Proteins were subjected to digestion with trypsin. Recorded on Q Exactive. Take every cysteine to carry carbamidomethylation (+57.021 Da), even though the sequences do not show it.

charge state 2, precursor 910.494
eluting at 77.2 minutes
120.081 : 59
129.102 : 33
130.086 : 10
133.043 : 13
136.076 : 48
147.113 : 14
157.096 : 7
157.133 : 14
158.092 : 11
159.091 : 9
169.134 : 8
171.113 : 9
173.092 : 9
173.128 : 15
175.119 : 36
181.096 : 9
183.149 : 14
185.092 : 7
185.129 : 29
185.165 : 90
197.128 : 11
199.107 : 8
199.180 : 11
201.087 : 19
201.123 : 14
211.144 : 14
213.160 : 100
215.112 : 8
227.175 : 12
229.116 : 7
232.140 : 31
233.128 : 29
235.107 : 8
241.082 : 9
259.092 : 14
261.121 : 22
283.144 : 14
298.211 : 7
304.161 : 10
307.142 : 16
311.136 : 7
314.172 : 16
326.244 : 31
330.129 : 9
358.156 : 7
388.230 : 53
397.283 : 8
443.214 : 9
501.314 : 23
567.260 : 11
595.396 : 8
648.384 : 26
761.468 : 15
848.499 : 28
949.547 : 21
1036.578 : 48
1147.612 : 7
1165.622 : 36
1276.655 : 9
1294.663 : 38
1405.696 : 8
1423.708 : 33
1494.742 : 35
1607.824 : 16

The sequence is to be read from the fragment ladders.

The neutral mass of the precursor (m/z 910.494, 2+) is 1818.973 Da.

y series, reading in from the C-terminus, initial value water plus a proton (19.018):
y1 175.119: +156.101 = R
y2 232.140: +57.021 = G
y? 388.230: +156.090 = tentatively R, or G + V, order unknown
y? 501.314: +113.084 = L/I
y? 648.384: +147.070 = F
y? 761.468: +113.084 = L/I
y? 848.499: +87.031 = S
y? 949.547: +101.048 = T
y? 1036.578: +87.031 = S
y? 1165.622: +129.044 = E
y? 1294.663: +129.041 = E
y? 1423.708: +129.045 = E
y? 1494.742: +71.034 = A
y? 1607.824: +113.082 = L/I
Whole peptide (MH+) minus the last y ion: 212.16 = tentatively L/I + V, order unknown

b fragments, read from the N-terminus, starting with one proton (1.007):
b2 213.160: +212.153 = tentatively L/I + V, order unknown
b3 326.244: +113.084 = L/I
b4 397.283: +71.039 = A

So far the sequence reads [gap 212.153]LAEEESTSLFL[gap 156.090]GR, with masses in place of the unread parts. Leu and Ile weigh the same, so both are written L.

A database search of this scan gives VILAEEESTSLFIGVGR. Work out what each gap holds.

212.153 Da is VI, whose residues add up to 212.152.
156.090 Da is GV, whose residues add up to 156.090.
Whole peptide: calculated 1818.973 Da, measured 1818.973.

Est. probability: 99%
Fragment assignments: 120.081: F immonium | 129.102: int. GV-CO | 157.096: int. GV | 157.133: int. LA-CO | 158.092: y1-NH3 | 171.113: int. IG | 173.092: int. AE-CO | 173.128: int. SL-CO | 175.119: y1 | 185.129: int. LA | 185.165: a2 | 199.180: int. IL-CO | 201.087: int. AE | 201.123: int. SL | 213.160: b2 | 215.112: y2-NH3 | 227.175: int. IL | 232.140: y2 | 241.082: int. EE-H2O | 259.092: int. EE | 298.211: int. ILA | 314.172: int. LAE | 326.244: b3 | 330.129: int. AEE | 388.230: y4 | 397.283: b4 | 443.214: int. LAEE | 501.314: y5 | 648.384: y6 | 761.468: y7 | 848.499: y8 | 949.547: y9 | 1036.578: y10 | 1147.612: y11-H2O | 1165.622: y11 | 1276.655: y12-H2O | 1294.663: y12 | 1405.696: y13-H2O | 1423.708: y13 | 1494.742: y14 | 1607.824: y15